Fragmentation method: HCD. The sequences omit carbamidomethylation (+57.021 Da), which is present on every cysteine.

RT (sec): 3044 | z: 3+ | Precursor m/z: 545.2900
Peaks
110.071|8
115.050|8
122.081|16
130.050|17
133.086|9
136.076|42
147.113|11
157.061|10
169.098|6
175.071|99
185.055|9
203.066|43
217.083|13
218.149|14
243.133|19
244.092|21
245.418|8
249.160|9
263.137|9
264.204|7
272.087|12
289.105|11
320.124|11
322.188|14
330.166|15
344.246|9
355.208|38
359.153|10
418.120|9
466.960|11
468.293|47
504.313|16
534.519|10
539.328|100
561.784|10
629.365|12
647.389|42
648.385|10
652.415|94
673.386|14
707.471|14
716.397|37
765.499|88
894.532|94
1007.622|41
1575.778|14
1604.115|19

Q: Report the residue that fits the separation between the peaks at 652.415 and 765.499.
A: Peak-to-peak difference 113.084; matches leucine or isoleucine (L/I), residue mass 113.084.

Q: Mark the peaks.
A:
- y5, 539.328
- a2, 175.071
- y6, 652.415
- y8, 894.532
- y7, 765.499
- y4, 468.293
- b2, 203.066
- imm Y, 136.076
- y9, 1007.622
- y3, 355.208
- y13 2+, 716.397
- int. LE, 243.133
- y9 2+, 504.313
- int. ALH, 322.188
- y2, 218.149
- b3-H2O, 272.087
- y11 2+, 629.365
- y1, 147.113
- b2-H2O, 185.055
- imm H, 110.071

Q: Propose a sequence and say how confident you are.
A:
1) DSSSSYLELLALHAK - 90%

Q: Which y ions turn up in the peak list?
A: y1, y2, y3, y4, y5, y6, y7, y8, y9, y11 and y13.